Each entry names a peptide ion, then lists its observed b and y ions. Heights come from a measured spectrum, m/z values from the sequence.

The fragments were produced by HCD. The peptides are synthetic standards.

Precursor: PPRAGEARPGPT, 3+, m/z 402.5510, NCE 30
120.066(2.00%) y1
176.111(3.00%) b3++
195.113(4.00%) b2
217.118(14.00%) y2
240.140(2.00%) b5++
274.140(4.00%) y3
304.661(1.00%) b6++
371.193(15.00%) y4
418.230(26.00%) b8++
422.251(16.00%) b4
466.757(2.00%) b9++
479.272(27.00%) b5
495.267(100.00%) b10++
506.270(2.00%) y10++
527.294(9.00%) y5
554.797(45.00%) y11++
598.331(34.01%) y6
608.315(13.00%) b6
679.352(3.00%) b7
727.373(6.00%) y7
784.395(18.99%) y8
855.432(5.00%) y9

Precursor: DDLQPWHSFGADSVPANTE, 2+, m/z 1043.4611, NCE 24
249.108(2.00%) y2
344.145(3.00%) b3
363.151(3.00%) y3
472.204(2.00%) b4
531.241(100.00%) y5
630.309(2.00%) y6
807.863(2.00%) y15++
892.395(2.00%) b7
969.935(5.00%) b18++
979.427(1.00%) b8
1126.495(2.00%) b9
1254.554(2.00%) b11
1369.581(3.00%) b12
1456.613(2.00%) b13
1555.681(32.01%) b14
1614.718(2.00%) y15
1723.771(2.00%) b16

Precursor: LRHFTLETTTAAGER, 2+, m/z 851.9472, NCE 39
175.119(100.00%) y1
270.192(37.01%) b2
407.251(9.00%) b3
432.220(14.00%) y4
655.367(10.00%) b5
705.353(11.00%) y7
717.355(10.00%) y13++
806.400(23.00%) y8
897.494(17.00%) b7
935.443(22.00%) y9
1048.527(18.01%) y10
1149.575(35.01%) y11
1296.643(30.00%) y12
1433.702(28.00%) y13

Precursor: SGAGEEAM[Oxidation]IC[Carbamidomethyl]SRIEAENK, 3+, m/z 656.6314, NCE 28
145.061(32.01%) b2
147.113(10.00%) y1
216.098(18.01%) b3
261.156(18.01%) y2
273.119(8.00%) b4
390.198(3.00%) y3
402.162(7.00%) b5
430.235(7.00%) y7++
461.235(9.00%) y4
473.751(2.00%) y8++
531.205(2.00%) b6
553.767(15.00%) y9++
590.278(3.00%) y5
610.309(20.00%) y10++
683.826(25.00%) y11++
703.362(2.00%) y6
719.345(64.01%) y12++
783.866(77.00%) y13++
848.387(30.00%) y14++
876.898(100.00%) y15++
912.417(17.00%) y16++
940.927(5.00%) y17++
1106.526(6.00%) y9
1219.610(4.00%) y10

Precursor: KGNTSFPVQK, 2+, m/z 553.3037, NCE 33
147.113(54.02%) y1
186.124(5.40%) b2
275.171(32.42%) y2
300.167(8.11%) b3
366.687(10.81%) b7++
374.240(6.75%) y3
401.214(5.40%) b4
471.293(54.02%) y4
488.246(8.11%) b5
618.361(5.40%) y5
635.315(100.00%) b6
705.393(17.56%) y6
732.367(6.75%) b7
806.441(6.75%) y7
831.436(71.57%) b8
920.484(9.46%) y8
959.495(17.56%) b9
977.505(32.42%) y9

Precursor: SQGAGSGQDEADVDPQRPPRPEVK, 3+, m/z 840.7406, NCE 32
216.098(34.01%) b2
246.181(2.00%) y2
273.119(32.01%) b3
344.156(6.00%) b4
401.178(2.00%) b5
472.277(2.00%) y4
602.352(100.00%) y10++
659.865(4.00%) y11++
673.290(1.00%) b8
709.399(20.00%) y12++
766.913(8.00%) y13++
802.431(15.00%) y14++
822.483(10.00%) y7
866.952(23.00%) y15++
924.466(26.00%) y16++
988.495(8.00%) y17++
1017.006(33.01%) y18++
1024.973(4.00%) b20++
1060.522(18.01%) y19++
1089.033(54.98%) y20++
1103.424(6.00%) b12
1124.551(13.00%) y21++
1153.062(64.01%) y22++
1203.696(26.00%) y10
1417.791(2.00%) y12

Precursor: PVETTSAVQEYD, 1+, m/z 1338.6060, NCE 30
197.128(37.99%) b2
326.171(100.00%) b3
427.219(56.01%) b4
528.266(16.00%) b5
615.298(24.00%) b6
686.336(38.99%) b7
785.404(28.00%) b8

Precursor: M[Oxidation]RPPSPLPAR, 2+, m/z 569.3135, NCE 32
175.119(29.00%) y1
304.144(24.00%) b2
341.671(1.00%) b6++
343.209(5.00%) y3
398.213(2.00%) b7++
417.745(36.01%) y8++
446.739(1.00%) b8++
495.796(5.00%) y9++
553.346(6.00%) y5
585.281(3.00%) b5
640.378(3.00%) y6
737.430(7.00%) y7
795.418(16.00%) b7
834.483(100.00%) y8
963.508(8.00%) b9

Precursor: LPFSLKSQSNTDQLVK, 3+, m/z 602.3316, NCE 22
211.144(2.00%) b2
602.322(100.00%) b11++
724.391(3.00%) y13++
797.925(8.00%) y14++
846.452(3.00%) y15++